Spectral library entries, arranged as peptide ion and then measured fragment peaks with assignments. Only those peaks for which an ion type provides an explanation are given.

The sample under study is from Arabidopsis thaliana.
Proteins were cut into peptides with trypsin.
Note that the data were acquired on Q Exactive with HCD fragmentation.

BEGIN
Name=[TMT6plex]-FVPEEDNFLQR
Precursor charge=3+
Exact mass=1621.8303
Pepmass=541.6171
| peak | mz | rel. int. | Ion |
| :-: | :-: | :-: | :-: |
| 1 | 476.306 | 999 | b(2) |
| 2 | 377.237 | 422 | b(1) |
| 3 | 416.261 | 242 | y(3) |
| 4 | 702.402 | 224 | b(4) |
| 5 | 120.081 | 208 | Imm-F |
| 6 | 677.373 | 178 | y(5) |
| 7 | 175.119 | 169 | y(1) |
| 8 | 563.328 | 162 | y(4) |
| 9 | 792.400 | 161 | y(6) |
| 10 | 303.176 | 142 | y(2) |
| 11 | 448.310 | 131 | a(2) |
| 12 | 230.170 | 126 | intact tag |
| 13 | 921.438 | 109 | y(7) |
| 14 | 946.468 | 89 | b(6) |
| 15 | 227.102 | 85 | PE internal |
| 16 | 904.422 | 80 | y(7)-NH3 |
| 17 | 286.149 | 71 | y(2)-NH3 |
| 18 | 199.107 | 60 | PE-CO internal |
| 19 | 674.402 | 59 | a(4) |
| 20 | 349.242 | 56 | a(1) |
| 21 | 660.344 | 48 | y(5)-NH3 |
| 22 | 903.423 | 47 | y(7)-H2O |
| 23 | 775.376 | 44 | y(6)-NH3 |
| 24 | 102.054 | 40 | Imm-E |
| 25 | 1060.513 | 37 | b(7) |
| 26 | 356.144 | 31 | PEE internal |
| 27 | 1032.481 | 29 | y(8)-H2O |
| 28 | 1050.491 | 27 | y(8) |
END
ID confidence: very high, 99%

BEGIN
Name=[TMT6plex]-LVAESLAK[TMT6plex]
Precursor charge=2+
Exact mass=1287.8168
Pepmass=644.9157
| peak | mz | rel. int. | Ion |
| :-: | :-: | :-: | :-: |
| 1 | 230.170 | 999 | intact tag |
| 2 | 343.253 | 747 | b(1) |
| 3 | 847.507 | 645 | y(6) |
| 4 | 946.577 | 565 | y(7) |
| 5 | 442.322 | 442 | b(2) |
| 6 | 376.275 | 410 | y(1) |
| 7 | 647.427 | 400 | y(4) |
| 8 | 642.404 | 337 | b(4) |
| 9 | 315.258 | 324 | a(1) |
| 10 | 729.435 | 313 | b(5) |
| 11 | 447.313 | 305 | y(2) |
| 12 | 776.471 | 287 | y(5) |
| 13 | 513.360 | 249 | b(3) |
| 14 | 842.518 | 240 | b(6) |
| 15 | 913.554 | 238 | b(7) |
| 16 | 560.394 | 146 | y(3) |
| 17 | 635.906 | 120 | prec-H2O^2 |
| 18 | 414.330 | 108 | a(2) |
| 19 | 824.499 | 81 | b(6)-H2O |
| 20 | 614.408 | 65 | a(4) |
END
ID confidence: very high, 99%

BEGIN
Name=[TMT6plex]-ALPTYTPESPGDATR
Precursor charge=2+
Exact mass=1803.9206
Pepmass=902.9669
| peak | mz | rel. int. | Ion |
| :-: | :-: | :-: | :-: |
| 1 | 301.206 | 999 | b(1) |
| 2 | 414.290 | 806 | b(2) |
| 3 | 347.202 | 430 | y(3) |
| 4 | 230.170 | 355 | intact tag |
| 5 | 273.212 | 287 | a(1) |
| 6 | 386.296 | 273 | a(2) |
| 7 | 175.118 | 176 | y(1) |
| 8 | 929.429 | 171 | y(9) |
| 9 | 703.340 | 131 | y(7) |
| 10 | 876.505 | 101 | b(6) |
| 11 | 616.308 | 86 | y(6) |
| 12 | 775.456 | 86 | b(5) |
| 13 | 1391.647 | 85 | y(13) |
| 14 | 612.388 | 67 | b(4) |
END
ID confidence: very high, 99%

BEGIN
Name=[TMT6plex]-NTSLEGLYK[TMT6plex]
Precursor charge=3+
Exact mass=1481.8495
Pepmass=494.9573
| peak | mz | rel. int. | Ion |
| :-: | :-: | :-: | :-: |
| 1 | 539.338 | 999 | y(2) |
| 2 | 376.275 | 663 | y(1) |
| 3 | 831.441 | 600 | b(6) |
| 4 | 532.292 | 492 | b(3) |
| 5 | 645.376 | 380 | b(4) |
| 6 | 136.076 | 292 | Imm-Y |
| 7 | 774.419 | 251 | b(5) |
| 8 | 709.445 | 206 | y(4) |
| 9 | 514.282 | 190 | b(3)-H2O |
| 10 | 230.170 | 165 | intact tag |
| 11 | 445.260 | 124 | b(2) |
| 12 | 617.381 | 114 | a(4) |
| 13 | 344.213 | 78 | b(1) |
| 14 | 652.422 | 73 | y(3) |
| 15 | 504.298 | 60 | a(3) |
| 16 | 627.366 | 58 | b(4)-H2O |
| 17 | 838.487 | 57 | y(5) |
| 18 | 746.420 | 54 | a(5) |
| 19 | 944.525 | 49 | b(7) |
| 20 | 916.532 | 42 | a(7) |
| 21 | 270.173 | 40 | y(2)^2 |
| 22 | 813.430 | 37 | b(6)-H2O |
| 23 | 820.472 | 36 | y(5)-H2O |
| 24 | 417.265 | 32 | a(2) |
| 25 | 187.071 | 30 | EG internal |
| 26 | 243.133 | 26 | LE internal |
| 27 | 803.445 | 22 | a(6) |
| 28 | 427.252 | 19 | b(2)-H2O |
END
ID confidence: very high, 99%

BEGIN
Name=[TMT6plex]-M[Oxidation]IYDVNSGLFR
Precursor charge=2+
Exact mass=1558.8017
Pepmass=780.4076
| peak | mz | rel. int. | Ion |
| :-: | :-: | :-: | :-: |
| 1 | 748.408 | 999 | prec-CH4SO^2 |
| 2 | 792.436 | 159 | y(7) |
| 3 | 230.170 | 132 | intact tag |
| 4 | 704.382 | 122 | b(4)-CH4SO |
| 5 | 175.119 | 70 | y(1) |
| 6 | 1183.604 | 60 | y(10) |
| 7 | 1070.525 | 59 | y(9) |
| 8 | 1061.543 | 49 | b(8)-CH4SO |
| 9 | 305.160 | 41 | y(2)-NH3 |
| 10 | 803.447 | 35 | b(5)-CH4SO |
| 11 | 907.457 | 34 | y(8) |
| 12 | 768.380 | 29 | b(4) |
| 13 | 1174.626 | 29 | b(9)-CH4SO |
| 14 | 917.486 | 27 | b(6)-CH4SO |
| 15 | 120.081 | 25 | Imm-F |
| 16 | 426.290 | 25 | b(2)-CH4SO |
| 17 | 589.355 | 18 | b(3)-CH4SO |
END
ID confidence: very high, 99%